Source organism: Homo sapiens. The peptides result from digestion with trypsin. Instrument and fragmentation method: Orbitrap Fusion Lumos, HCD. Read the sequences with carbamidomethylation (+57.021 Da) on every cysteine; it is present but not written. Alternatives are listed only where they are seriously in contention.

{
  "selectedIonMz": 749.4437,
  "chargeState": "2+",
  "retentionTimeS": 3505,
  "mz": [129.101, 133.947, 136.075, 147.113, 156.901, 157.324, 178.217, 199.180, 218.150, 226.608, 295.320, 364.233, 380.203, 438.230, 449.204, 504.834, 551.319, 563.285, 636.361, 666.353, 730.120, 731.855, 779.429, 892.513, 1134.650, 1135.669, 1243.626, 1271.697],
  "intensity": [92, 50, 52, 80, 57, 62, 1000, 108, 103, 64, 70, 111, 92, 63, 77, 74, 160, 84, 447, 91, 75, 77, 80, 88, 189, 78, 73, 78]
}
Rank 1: IIHK[GG]IIDLGYAK
ID confidence: favoured
Alternative assignments: LIHK[GG]IIDLGYAK (outside chance)
Leucine and isoleucine cannot be told apart here.
Ions assigned, taking the likeliest candidate:
129.101 → y1-18
136.075 → immonium Y
147.113 → y1
199.180 → a2
218.150 → y2
364.233 → b3
380.203 → int(HK[GG])
438.230 → y4
449.204 → int(DLGY)
551.319 → y5
636.361 → y10(2+)
666.353 → y6
779.429 → y7
892.513 → y8
1134.650 → y9
1271.697 → y10